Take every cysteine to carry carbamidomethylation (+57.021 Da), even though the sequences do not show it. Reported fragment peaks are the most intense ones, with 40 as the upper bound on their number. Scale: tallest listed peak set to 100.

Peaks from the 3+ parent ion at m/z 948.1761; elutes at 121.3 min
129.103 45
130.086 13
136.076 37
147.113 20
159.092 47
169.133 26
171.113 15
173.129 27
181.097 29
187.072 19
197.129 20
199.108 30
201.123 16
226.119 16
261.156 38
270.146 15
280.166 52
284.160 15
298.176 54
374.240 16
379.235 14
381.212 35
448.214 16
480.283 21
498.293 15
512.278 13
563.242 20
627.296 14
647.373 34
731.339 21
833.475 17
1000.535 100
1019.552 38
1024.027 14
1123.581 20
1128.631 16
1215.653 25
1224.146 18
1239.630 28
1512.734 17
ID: VPTVTVSITDLVCELSKPATVEEINK (fairly confident, 90%)
Modified residues: only the fixed ones
Precursor error: +0.7 ppm
Intensity explained: 61%
Bond coverage: 10 of 25
Measured neutral mass: 2841.506 Da
Annotation:
129.103 45 y1-18
130.086 13 y1-17
136.076 37 ?
147.113 20 y1
159.092 47 ?
169.133 26 a2
171.113 15 PT-28 internal
173.129 27 TV-28 internal
181.097 29 PT-18 internal
187.072 19 ?
197.129 20 b2
199.108 30 PT internal
201.123 16 TV internal
226.119 16 ?
261.156 38 y2
270.146 15 PAT internal
280.166 52 b3-18
284.160 15 ?
298.176 54 b3
374.240 16 y3
379.235 14 b4-18
381.212 35 ?
448.214 16 ?
480.283 21 b5-18
498.293 15 b5
512.278 13 ?
563.242 20 ?
627.296 14 PATVEE internal
647.373 34 ?
731.339 21 ?
833.475 17 ?
1000.535 100 y9
1019.552 38 ?
1024.027 14 ?
1123.581 20 y20^2+
1128.631 16 y10
1215.653 25 y11
1224.146 18 ?
1239.630 28 ?
1512.734 17 ?

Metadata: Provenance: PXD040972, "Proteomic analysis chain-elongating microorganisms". Experimental condition: organism: Clostridium kluyveri-dominated enrichment culture; material: cell pellet; medium: mineral medium. Digested with trypsin. Fragmentation: HCD; instrument: Q Exactive.